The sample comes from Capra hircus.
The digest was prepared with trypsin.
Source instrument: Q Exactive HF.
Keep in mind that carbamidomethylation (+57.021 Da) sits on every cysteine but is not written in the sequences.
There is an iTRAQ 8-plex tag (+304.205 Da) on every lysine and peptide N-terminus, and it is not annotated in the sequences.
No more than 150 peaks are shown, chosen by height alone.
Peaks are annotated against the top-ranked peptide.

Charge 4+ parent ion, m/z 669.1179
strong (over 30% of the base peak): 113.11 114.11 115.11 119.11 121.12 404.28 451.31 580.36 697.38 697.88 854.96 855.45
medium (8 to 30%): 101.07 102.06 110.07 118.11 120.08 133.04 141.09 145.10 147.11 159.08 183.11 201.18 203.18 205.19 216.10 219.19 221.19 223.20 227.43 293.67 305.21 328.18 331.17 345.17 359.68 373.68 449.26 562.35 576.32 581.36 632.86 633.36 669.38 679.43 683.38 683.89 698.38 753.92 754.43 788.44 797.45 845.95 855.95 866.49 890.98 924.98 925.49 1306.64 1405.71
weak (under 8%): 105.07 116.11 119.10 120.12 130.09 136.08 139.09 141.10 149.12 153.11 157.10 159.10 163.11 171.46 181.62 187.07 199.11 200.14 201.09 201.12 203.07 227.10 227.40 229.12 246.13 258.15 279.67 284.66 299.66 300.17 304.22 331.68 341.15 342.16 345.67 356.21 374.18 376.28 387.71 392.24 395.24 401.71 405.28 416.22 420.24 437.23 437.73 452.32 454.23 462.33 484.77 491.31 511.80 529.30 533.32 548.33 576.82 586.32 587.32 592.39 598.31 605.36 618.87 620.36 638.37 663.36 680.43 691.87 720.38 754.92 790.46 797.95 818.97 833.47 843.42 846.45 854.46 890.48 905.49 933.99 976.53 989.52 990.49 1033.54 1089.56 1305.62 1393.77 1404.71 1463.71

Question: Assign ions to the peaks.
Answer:
mz,ion
451.31,y1 +K
580.36,y2 +E
679.43,y3 +V
404.28,b1 +V
491.31,b2 +S
638.37,b3 +F
866.49,b5 +LD
511.80,b6++ +R
576.32,b7++ +E
632.86,b8++ +I
1393.77,b9 +E
697.38,b9++
753.92,b10++ +I
797.45,b11++ +S
854.96,b12++ +D
890.48,b13++ +A
933.99,b14++ +S
562.35,y2-H2O
790.46,y4-NH3
395.24,y4-H2O++
620.36,b3-H2O
788.44,b11-H2O++
845.95,b12-H2O++
924.98,b14-H2O++
989.52,b15-NH3++
376.28,a1
101.07,Q immonium
102.06,E immonium
305.21,cleaved tag
113.11,reporter
114.11,reporter
115.11,reporter
116.11,reporter
118.11,reporter
119.10,reporter
119.11,reporter
120.12,reporter
121.12,reporter
405.28,b1 M+1
452.32,y1 M+1
576.82,b7++ M+1
581.36,y2 M+1
633.36,b8++ M+1
680.43,y3 M+1
697.88,b9++ M+1
698.38,b9++ M+2
754.43,b10++ M+1
797.95,b11++ M+1
846.45,b12-H2O++ M+1
855.45,b12++ M+1
855.95,b12++ M+2
890.98,b13++ M+1
925.49,b14-H2O++ M+1

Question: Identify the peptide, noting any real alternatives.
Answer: VSFLDREIEISDASQVEK
Confidence: 0.99
Other possibilities: none close

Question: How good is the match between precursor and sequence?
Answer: The error is -2.1 ppm, given a calculated m/z of 669.1193.

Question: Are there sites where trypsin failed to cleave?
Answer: The missed-cleavage count is 1, with no cut after R6.